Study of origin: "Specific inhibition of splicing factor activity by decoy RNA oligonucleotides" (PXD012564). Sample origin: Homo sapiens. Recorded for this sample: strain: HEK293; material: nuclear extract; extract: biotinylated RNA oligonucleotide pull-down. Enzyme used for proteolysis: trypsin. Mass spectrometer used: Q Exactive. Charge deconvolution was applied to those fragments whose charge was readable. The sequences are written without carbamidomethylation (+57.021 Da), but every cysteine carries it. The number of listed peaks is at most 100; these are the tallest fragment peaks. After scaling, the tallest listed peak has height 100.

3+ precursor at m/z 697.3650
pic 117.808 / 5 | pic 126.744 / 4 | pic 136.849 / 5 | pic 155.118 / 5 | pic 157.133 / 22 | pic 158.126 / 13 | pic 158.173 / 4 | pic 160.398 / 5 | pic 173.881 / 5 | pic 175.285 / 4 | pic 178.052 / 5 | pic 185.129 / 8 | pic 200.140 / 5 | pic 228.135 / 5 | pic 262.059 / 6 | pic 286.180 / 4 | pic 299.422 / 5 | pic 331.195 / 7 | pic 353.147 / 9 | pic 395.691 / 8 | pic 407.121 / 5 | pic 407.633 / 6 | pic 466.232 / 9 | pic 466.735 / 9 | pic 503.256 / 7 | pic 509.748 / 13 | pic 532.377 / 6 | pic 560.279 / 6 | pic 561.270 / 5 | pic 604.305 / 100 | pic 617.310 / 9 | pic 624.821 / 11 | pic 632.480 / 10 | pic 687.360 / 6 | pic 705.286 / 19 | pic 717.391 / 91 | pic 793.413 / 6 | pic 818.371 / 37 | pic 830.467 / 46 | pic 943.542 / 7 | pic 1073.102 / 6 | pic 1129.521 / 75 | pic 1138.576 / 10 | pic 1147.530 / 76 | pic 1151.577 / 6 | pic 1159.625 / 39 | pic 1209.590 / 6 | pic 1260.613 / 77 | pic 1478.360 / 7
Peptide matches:
#1 CQHAAHIISELILTAQER | confident, 99%
PTMs: only the fixed ones
Molecular formula: C89H148N28O28S
Precursor error: -0.3 ppm
Cleavages seen: 9 of 17
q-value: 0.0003
Protein match: Far upstream element-binding protein 3 (FUBP3, Q96I24)
Position in protein: 310-327
Organism: Homo sapiens
Order not fixed by the main ion series: C1-H6, A15-R18
Interpreted peaks:
* 353.15 = b6^2
* 466.23 = b8^2
* 466.74 = b8^2 13C
* 503.26 = y4
* 509.75 = b9^2
* 604.31 = y5
* 705.29 = b6
* 717.39 = y6
* 818.37 = b7
* 830.47 = y7
* 1129.52 = b10-H2O
* 1147.53 = b10
* 1159.63 = y10
* 1260.61 = b11